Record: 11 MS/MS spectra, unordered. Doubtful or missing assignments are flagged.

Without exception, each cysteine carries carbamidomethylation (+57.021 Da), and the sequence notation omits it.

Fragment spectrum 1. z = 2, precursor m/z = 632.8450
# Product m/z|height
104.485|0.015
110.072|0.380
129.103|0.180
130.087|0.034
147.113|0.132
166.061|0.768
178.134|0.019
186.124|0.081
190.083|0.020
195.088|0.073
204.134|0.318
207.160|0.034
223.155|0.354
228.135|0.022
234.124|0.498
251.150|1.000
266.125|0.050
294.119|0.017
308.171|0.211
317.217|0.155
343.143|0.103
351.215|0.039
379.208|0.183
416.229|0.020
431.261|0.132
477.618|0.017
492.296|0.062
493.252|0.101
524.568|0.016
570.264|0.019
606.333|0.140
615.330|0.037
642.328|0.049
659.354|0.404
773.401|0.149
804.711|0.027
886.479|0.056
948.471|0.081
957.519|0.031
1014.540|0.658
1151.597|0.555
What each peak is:
147.113  y1
204.134  y2
317.217  y3
431.261  y4
659.354  y6
773.401  y7
886.479  y8
957.519  y9
1014.540  y10
1151.597  y11
251.150  b2
308.171  b3
379.208  b4
492.296  b5
606.333  b6
948.471  b9
129.103  y1-H2O
130.087  y1-NH3
186.124  y2-H2O
642.328  y6-NH3
223.155  a2
351.215  a4
195.088  internal HG
228.135  internal IN
266.125  internal HGA
343.143  internal NPM
110.072  imm. H
Shortlist:
- IHGAINPMNLGK | 0.99
Bonds covered: 10 of 11; Observed mass: 1263.675 Da

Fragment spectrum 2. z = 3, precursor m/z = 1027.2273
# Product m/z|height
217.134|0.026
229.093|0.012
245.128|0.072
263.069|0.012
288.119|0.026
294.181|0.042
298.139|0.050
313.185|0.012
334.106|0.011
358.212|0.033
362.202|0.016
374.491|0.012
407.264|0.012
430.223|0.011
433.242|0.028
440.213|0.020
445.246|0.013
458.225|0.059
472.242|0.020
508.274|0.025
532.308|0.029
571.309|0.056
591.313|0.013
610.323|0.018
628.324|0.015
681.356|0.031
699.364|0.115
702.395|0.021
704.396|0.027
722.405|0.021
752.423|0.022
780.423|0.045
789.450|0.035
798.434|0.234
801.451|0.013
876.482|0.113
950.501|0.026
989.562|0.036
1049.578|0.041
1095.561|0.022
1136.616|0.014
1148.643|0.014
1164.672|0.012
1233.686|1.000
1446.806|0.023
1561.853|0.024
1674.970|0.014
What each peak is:
362.202  y3
433.242  y4
532.308  y5
789.450  y8
876.482  y9
989.562  y10
1136.616  y11
1233.686  y12
1446.806  y15
458.225  b5
571.309  b6
699.364  b7
798.434  b8
1095.561  b11
430.223  y9-NH3++
440.213  b5-H2O
681.356  b7-H2O
780.423  b8-H2O
217.134  internal PF-CO
229.093  internal NGG
245.128  internal PF
288.119  internal SEA
298.139  internal PAE
313.185  internal ALQ
358.212  internal PFL
445.246  internal PFLS
508.274  internal PAEPL
Shortlist:
- AVSEALQVPAEPLTINGGVPFLSSGIVANTK | 0.90
Bonds covered: 14 of 30; Observed mass: 3078.660 Da

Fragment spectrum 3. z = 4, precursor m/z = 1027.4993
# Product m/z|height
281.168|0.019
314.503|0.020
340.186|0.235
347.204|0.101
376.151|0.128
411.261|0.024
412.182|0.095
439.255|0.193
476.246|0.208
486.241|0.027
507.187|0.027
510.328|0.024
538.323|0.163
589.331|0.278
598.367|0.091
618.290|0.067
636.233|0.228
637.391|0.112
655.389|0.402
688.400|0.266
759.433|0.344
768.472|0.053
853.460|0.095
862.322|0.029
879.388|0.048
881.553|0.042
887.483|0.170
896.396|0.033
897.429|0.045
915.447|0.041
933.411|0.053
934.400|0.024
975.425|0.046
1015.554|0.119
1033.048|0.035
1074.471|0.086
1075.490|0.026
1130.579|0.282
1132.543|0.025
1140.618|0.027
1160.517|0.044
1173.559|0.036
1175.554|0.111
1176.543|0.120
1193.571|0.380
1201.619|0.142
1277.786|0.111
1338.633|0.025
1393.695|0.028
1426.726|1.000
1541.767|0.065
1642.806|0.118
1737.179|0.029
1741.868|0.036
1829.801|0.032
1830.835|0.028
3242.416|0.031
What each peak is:
347.204  y3
476.246  y4
589.331  y5
688.400  y6
759.433  y7
1015.554  y9
1130.579  y10
1201.619  y11
1426.726  y13
1541.767  y14
1642.806  y15
1741.868  y16
896.396  b8
1193.571  b11
1175.554  b11-H2O
1176.543  b11-NH3
340.186  internal PEI
376.151  internal PDY
412.182  internal DPQA
439.255  internal PEIV
507.187  internal PDYM
538.323  internal PEIVV
618.290  internal PGTFTN
636.233  internal PDYME
637.391  internal PEIVVV
Shortlist:
- FMPGTFTNPSLPDYMEPEIVVVTDPQADQQAVIEATR | 0.90
Bonds covered: 14 of 36; Observed mass: 4105.968 Da

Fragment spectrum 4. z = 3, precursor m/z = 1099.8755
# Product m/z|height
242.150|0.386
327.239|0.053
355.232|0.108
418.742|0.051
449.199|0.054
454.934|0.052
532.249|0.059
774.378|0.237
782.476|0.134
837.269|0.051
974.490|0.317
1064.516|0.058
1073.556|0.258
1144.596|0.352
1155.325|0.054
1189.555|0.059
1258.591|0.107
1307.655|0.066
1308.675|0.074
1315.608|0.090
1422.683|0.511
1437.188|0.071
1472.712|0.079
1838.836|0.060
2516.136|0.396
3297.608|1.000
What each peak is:
532.249  y4
774.378  y6
974.490  y8
1073.556  y9
1144.596  y10
1307.655  y11
1422.683  y12
1064.516  y18++
2516.136  y22
242.150  b3
355.232  b4
782.476  b8
327.239  a4
3297.608  prec
449.199  internal EATF
Shortlist:
- AGILADKIGESDEEATFKDYAVSLLEENNR | 0.90
Bonds covered: 11 of 29; Observed mass: 3296.605 Da

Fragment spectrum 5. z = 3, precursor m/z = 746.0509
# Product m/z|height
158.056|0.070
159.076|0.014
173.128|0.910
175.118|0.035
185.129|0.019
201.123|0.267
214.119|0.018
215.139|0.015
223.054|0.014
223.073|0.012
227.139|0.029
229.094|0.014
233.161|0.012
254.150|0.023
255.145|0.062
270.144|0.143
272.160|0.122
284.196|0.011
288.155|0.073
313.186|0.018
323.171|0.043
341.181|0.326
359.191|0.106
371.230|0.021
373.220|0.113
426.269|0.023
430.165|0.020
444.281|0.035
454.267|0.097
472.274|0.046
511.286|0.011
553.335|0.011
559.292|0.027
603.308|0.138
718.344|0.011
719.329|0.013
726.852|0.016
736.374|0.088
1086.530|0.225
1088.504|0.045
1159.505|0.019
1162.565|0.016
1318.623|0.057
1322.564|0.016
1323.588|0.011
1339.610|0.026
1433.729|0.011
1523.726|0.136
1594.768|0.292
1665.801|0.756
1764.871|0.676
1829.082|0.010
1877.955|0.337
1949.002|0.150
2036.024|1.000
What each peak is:
175.118  y1
373.220  y3
603.308  y5
718.344  y6
1339.610  y11
726.852  y12++
1523.726  y13
1594.768  y14
1665.801  y15
1764.871  y16
1877.955  y17
1949.002  y18
2036.024  y19
201.123  b2
288.155  b3
359.191  b4
472.274  b5
255.145  y2-NH3
1159.505  y10-NH3
1322.564  y11-NH3
270.144  b3-H2O
341.181  b4-H2O
454.267  b5-H2O
553.335  b6-H2O
173.128  a2
444.281  a5
159.076  internal SA
185.129  internal AL
214.119  internal AAA
254.150  internal ISA-H2O
272.160  internal ISA
284.196  internal ALV
313.186  internal VAAA
371.230  internal SALV
Shortlist:
- SISALVAAALYAACRDTETPR | 0.99
Bonds covered: 13 of 20; Observed mass: 2235.131 Da

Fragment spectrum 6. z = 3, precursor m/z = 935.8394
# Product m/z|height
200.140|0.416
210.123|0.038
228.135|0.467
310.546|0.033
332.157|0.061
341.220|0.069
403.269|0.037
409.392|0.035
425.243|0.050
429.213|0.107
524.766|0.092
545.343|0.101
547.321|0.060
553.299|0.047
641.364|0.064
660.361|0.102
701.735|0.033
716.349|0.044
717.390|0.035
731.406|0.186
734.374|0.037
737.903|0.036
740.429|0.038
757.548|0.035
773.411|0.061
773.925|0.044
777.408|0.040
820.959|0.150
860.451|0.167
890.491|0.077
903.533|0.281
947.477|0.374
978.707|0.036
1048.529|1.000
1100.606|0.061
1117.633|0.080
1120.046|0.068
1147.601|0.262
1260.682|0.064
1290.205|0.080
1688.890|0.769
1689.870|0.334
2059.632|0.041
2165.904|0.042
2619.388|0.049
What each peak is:
403.269  y4
545.343  y6
660.361  y7
731.406  y8
860.451  y9
947.477  y10
1048.529  y11
524.766  y11++
1147.601  y12
1260.682  y13
1688.890  y17
228.135  b2
341.220  b3
734.374  b6
1117.633  b10
737.903  b13++
773.411  b14++
210.123  b2-H2O
425.243  b4-NH3
553.299  b5-H2O
1100.606  b10-NH3
820.959  b15-H2O++
200.140  a2
429.213  internal PPYA
641.364  internal PPYALV
Shortlist:
- QVLTEYGVKVPPYALVTSEADAAGKAK | 0.99
Bonds covered: 14 of 26; Observed mass: 2804.496 Da

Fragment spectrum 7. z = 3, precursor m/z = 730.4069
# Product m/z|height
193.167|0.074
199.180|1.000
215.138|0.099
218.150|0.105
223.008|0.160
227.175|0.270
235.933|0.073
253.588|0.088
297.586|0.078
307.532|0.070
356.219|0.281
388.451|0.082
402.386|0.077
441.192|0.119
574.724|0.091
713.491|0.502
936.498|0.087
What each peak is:
218.150  y2
936.498  y8
227.175  b2
356.219  b3
199.180  a2
Shortlist:
- LLELATDRELVEIAEYIAK | 0.60
Observed mass: 2188.199 Da

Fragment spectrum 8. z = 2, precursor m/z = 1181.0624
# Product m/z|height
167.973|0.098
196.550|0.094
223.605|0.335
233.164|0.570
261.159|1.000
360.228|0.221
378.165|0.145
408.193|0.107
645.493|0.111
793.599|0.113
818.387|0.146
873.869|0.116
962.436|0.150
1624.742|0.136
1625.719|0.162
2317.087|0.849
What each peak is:
818.387  y8
962.436  y10
1624.742  y16
261.159  b2
360.228  b3
233.164  a2
378.165  internal VYD
Shortlist:
- IFVYDVAEAYDIGSKEAGDDAL | 0.60
Observed mass: 2360.110 Da

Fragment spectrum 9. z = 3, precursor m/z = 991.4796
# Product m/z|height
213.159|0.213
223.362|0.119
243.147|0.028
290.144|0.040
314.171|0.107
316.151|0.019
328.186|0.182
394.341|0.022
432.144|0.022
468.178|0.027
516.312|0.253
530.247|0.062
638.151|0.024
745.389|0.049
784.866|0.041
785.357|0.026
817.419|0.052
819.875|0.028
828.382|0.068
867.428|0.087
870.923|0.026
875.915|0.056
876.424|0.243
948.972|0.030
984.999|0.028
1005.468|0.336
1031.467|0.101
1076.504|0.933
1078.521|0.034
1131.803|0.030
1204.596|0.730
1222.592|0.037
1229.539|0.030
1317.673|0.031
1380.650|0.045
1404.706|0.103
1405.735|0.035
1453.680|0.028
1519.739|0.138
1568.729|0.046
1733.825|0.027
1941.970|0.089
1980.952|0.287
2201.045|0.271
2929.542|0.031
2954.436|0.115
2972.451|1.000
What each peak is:
290.144  y2
516.312  y4
745.389  y6
876.424  y7
1005.468  y8
1076.504  y9
1204.596  y10
1317.673  y11
1404.706  y12
1519.739  y13
867.428  y15++
1941.970  y17
2201.045  y20
1380.650  y25++
213.159  b2
328.186  b3
530.247  b5
1031.467  b10
1453.680  b14
1568.729  b15
784.866  b15++
828.382  b16++
948.972  b18++
819.875  b16-NH3++
875.915  b17-H2O++
243.147  internal NK
316.151  internal LDS
Shortlist:
- LVDSDNKSGDHATLDSIKAEMNDLIDR | 0.99
Bonds covered: 16 of 26; Observed mass: 2971.417 Da

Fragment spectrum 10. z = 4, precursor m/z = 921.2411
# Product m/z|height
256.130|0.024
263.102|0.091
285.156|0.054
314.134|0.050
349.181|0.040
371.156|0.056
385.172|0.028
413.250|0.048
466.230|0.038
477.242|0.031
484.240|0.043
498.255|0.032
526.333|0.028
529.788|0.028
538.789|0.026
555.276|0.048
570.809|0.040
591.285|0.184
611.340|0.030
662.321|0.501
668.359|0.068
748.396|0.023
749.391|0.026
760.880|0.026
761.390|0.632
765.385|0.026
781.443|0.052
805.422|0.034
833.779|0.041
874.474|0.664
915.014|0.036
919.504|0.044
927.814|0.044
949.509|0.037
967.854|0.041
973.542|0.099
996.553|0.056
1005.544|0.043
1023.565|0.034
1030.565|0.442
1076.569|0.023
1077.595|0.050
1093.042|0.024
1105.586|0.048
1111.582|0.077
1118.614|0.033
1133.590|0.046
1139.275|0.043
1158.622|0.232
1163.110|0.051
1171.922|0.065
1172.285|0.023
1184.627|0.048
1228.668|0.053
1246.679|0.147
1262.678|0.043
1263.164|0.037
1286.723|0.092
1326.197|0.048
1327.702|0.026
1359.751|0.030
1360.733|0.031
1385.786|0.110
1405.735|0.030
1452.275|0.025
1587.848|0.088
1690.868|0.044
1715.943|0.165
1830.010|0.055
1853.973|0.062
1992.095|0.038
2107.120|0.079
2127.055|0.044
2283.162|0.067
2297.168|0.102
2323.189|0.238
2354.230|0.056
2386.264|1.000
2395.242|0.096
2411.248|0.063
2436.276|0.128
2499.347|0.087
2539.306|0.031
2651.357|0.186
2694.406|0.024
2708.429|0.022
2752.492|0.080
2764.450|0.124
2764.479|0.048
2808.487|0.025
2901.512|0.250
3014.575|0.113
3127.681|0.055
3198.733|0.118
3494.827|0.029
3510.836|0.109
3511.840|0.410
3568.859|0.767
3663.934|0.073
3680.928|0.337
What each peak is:
349.181  y3
477.242  y4
591.285  y5
662.321  y6
761.390  y7
874.474  y8
973.542  y9
1030.565  y10
1158.622  y11
1286.723  y12
1385.786  y13
1587.848  y15
1715.943  y16
915.014  y17++
1992.095  y18
996.553  y18++
2107.120  y19
1111.582  y20++
2323.189  y21
2436.276  y22
2651.357  y24
1326.197  y24++
2764.450  y25
2901.512  y26
3014.575  y27
1005.544  y27+++
3127.681  y28
3198.733  y29
3511.840  y32
3568.859  y33
484.240  b5
555.276  b6
668.359  b7
781.443  b8
1118.614  b11
1246.679  b12
1359.751  b13
1690.868  b16
2297.168  b21
1262.678  b23++
2808.487  b26
570.809  y11-H2O++
3494.827  y32-NH3
466.230  b5-H2O
1228.668  b12-H2O
1452.275  b27-H2O++
256.130  internal GPT
285.156  internal QGV
314.134  internal PTD
371.156  internal GPTD
385.172  internal PTDA
413.250  internal VKQG
498.255  internal PTDAL
611.340  internal PTDALL
Shortlist:
- IGPTDALLHLSQITDDYLKSDVKQGVIVANQSSR | 0.99
Bonds covered: 28 of 33; Observed mass: 3680.935 Da

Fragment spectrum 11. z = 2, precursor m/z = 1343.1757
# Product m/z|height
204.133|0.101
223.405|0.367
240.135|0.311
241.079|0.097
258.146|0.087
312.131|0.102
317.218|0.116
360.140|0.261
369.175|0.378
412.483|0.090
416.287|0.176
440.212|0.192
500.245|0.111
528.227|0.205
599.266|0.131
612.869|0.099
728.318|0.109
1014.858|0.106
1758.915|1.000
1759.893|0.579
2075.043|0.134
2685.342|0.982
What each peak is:
204.133  y2
317.218  y3
416.287  y4
1758.915  y16
360.140  b3
528.227  b5
599.266  b6
728.318  b7
241.079  b2-H2O
2685.342  prec
240.135  internal PAA
369.175  internal PAAE
440.212  internal PAAEA
Shortlist:
- (ac)-SETPAAEAKPGTTCAVIDIWEVLGK | 0.90
Bonds covered: 8 of 24; Observed mass: 2684.337 Da

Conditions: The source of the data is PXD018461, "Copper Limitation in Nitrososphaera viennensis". Organism(s): Nitrososphaera viennensis EN76. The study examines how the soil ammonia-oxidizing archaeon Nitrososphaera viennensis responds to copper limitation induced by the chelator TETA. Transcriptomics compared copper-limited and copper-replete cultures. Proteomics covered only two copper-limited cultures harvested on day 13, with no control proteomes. Peptides were produced with trypsin as the protease. Source instrument: Q Exactive Plus. The peak lists were processed by MaxQuant, which moves fragments of known charge to their 1+ m/z.